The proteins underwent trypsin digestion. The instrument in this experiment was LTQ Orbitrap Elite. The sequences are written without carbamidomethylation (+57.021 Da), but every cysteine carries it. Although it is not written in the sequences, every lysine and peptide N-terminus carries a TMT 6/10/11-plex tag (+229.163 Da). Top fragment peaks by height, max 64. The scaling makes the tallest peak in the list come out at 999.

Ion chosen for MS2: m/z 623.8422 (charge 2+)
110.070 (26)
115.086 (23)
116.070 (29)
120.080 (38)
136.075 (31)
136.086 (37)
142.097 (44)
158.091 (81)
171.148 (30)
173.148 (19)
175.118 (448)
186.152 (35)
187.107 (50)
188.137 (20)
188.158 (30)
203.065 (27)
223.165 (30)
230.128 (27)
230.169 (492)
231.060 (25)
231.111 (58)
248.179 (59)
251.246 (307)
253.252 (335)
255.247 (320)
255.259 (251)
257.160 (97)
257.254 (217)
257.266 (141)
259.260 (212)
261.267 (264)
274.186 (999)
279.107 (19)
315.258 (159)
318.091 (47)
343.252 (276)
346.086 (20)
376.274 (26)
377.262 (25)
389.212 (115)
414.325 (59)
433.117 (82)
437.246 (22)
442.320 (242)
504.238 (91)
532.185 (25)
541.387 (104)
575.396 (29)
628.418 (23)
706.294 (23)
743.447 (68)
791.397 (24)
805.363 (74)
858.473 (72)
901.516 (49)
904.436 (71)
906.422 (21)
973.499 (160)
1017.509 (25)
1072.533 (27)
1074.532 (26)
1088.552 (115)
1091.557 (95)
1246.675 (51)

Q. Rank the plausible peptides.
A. LVVSDDDVR
Chance of being right: 0.99

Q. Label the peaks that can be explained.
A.
* 158.091 = y1-NH3
* 175.118 = y1
* 187.107 = VS internal
* 203.065 = SD internal
* 230.169 = tag ion
* 231.060 = DD internal
* 257.160 = y2-NH3
* 274.186 = y2
* 315.258 = a1
* 318.091 = SDD internal
* 343.252 = b1
* 346.086 = DDD internal
* 389.212 = y3
* 414.325 = a2
* 433.117 = SDDD internal
* 442.320 = b2
* 504.238 = y4
* 541.387 = b3
* 628.418 = b4
* 706.294 = y6
* 743.447 = b5
* 805.363 = y7
* 858.473 = b6
* 904.436 = y8
* 973.499 = b7
* 1246.675 = prec

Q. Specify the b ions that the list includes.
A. b1, b2, b3, b4, b5, b6 and b7.

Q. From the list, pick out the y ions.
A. y1, y2, y3, y4, y6, y7 and y8.

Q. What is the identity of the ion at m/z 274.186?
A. The signal at m/z 274.186 is annotated y2: the last 2 residues (VR), charge 1+.

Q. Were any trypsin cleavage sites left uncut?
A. Count: 0.